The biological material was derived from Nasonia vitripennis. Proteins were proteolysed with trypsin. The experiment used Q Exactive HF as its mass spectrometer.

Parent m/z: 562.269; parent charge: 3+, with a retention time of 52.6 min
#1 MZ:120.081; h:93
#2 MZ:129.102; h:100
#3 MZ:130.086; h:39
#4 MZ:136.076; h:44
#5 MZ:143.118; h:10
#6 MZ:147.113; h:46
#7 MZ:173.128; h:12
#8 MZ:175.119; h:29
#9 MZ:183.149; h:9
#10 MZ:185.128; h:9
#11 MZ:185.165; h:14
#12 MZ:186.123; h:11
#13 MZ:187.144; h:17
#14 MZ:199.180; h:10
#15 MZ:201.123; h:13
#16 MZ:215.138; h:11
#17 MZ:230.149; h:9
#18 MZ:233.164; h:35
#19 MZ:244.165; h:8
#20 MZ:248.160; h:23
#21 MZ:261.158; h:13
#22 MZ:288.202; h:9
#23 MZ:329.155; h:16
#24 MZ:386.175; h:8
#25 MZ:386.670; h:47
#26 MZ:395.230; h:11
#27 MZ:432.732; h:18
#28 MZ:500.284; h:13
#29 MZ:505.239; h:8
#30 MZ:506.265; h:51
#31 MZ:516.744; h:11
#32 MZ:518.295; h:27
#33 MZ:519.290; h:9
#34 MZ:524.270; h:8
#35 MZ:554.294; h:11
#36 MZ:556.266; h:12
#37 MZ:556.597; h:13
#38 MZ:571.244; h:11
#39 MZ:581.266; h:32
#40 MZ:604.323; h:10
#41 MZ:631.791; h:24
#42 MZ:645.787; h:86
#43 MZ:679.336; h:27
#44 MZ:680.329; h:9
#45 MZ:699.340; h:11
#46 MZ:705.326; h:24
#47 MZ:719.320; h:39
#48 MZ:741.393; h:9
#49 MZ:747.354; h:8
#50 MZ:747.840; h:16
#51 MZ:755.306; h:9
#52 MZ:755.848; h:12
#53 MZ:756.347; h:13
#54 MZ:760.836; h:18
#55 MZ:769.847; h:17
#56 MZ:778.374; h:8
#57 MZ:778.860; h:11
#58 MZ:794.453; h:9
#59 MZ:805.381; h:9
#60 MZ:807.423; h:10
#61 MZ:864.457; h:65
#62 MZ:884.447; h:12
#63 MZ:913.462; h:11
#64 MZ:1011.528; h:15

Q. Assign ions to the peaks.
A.
y1-H2O	129.102
imm. F	120.081
b10++	645.787
y4-H2O	506.265
b6++	386.670
y1	147.113
y1-NH3	130.086
b11++	719.320
int(LF-CO)	233.164
b9++	581.266
y2	248.160
b12-H2O++	760.836
b12++	769.847
b5++	329.155
parent-NH3+++	556.597
int(LF)	261.158
parent-H2O+++	556.266
b8++	516.744
y3	395.230
y7	913.462
b6-NH3	755.306
y2-H2O	230.149
b3	386.175
y4	524.270

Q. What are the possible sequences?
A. NRDRDDLFEEFTK, probability 0.99

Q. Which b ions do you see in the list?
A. b3, b5, b6, b8, b9, b10, b11 and b12.

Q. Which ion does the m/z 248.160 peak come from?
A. At m/z 248.160 the ion is y2, which denotes the last 2 residues (TK), charge 1+.

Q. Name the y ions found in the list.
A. y1, y2, y3, y4 and y7.